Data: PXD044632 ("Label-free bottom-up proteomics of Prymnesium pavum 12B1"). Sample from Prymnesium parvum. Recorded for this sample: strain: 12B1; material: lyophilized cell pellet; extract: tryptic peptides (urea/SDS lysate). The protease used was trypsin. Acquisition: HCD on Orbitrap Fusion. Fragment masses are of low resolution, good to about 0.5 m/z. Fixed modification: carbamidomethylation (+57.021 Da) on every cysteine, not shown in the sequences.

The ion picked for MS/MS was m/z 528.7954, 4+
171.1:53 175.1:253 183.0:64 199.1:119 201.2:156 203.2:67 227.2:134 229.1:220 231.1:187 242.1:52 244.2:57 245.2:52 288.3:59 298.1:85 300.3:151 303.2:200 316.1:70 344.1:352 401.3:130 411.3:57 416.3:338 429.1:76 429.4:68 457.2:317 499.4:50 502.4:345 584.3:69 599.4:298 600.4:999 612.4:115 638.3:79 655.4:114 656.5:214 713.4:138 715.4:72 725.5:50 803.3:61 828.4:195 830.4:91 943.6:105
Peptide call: AALKDLIDKDPEFGPTLLR (prob. 99%)
Share of listed intensity explained: 32%; Bond coverage: 10 of 18; Protein match: Cytochrome c peroxidase, mitochondrial (AB1Y20_011687, A0AB34IJ87); Position in protein: 57-75; Taxon: Prymnesium parvum
Peak assignments:
mz,ion
175.1,y1+
201.2,y3++
288.3,y2+
300.3,y5++
401.3,y3+
499.4,b5+
502.4,y4+
599.4,y5+
612.4,b6+
638.3,y6-H2O+
655.4,b12++
656.5,y6+
725.5,b7+